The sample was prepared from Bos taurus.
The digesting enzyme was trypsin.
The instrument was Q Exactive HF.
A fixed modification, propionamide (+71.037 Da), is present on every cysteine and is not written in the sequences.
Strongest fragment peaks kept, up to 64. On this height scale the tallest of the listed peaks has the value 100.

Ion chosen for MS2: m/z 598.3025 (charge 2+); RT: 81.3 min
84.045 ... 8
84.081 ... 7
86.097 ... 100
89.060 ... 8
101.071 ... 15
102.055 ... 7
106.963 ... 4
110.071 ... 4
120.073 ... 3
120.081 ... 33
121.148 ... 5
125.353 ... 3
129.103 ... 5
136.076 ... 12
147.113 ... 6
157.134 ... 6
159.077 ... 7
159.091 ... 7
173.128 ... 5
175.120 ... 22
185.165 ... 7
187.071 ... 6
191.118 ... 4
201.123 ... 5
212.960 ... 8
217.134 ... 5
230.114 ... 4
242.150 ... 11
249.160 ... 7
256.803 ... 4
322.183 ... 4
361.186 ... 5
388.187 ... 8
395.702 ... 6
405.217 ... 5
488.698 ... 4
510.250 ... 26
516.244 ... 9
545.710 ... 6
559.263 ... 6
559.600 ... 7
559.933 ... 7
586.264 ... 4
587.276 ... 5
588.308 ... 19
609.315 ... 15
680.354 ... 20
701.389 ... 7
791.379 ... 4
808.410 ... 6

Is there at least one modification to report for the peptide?
Yes. To be listed: cyclisation to pyroglutamate on the N-terminus.

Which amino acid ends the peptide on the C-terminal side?
Arginine [R].

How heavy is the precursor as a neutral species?
By the relation M = (m/z − 1.00728) × 2, M is 1194.590 Da.

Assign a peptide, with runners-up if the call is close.
[Gln->pyro-Glu]-QYLQAVGMFR (0.99)

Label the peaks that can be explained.
  84.045 a1
  86.097 L/I immonium
  101.071 Q immonium
  120.081 F immonium
  136.076 Y immonium
  175.120 y1
  242.150 internal-LQ
  322.183 y2
  388.187 b3
  510.250 y4
  516.244 b4
  587.276 b5
  609.315 y5
  680.354 y6
  791.379 y7-NH3
  808.410 y7

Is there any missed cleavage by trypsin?
Count: 0.

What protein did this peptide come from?
Cytoplasmic aconitate hydratase (ACO1, Q0VCU1), residues 335 to 344.

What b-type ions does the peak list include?
b3, b4 and b5.

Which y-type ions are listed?
y1, y2, y4, y5, y6 and y7.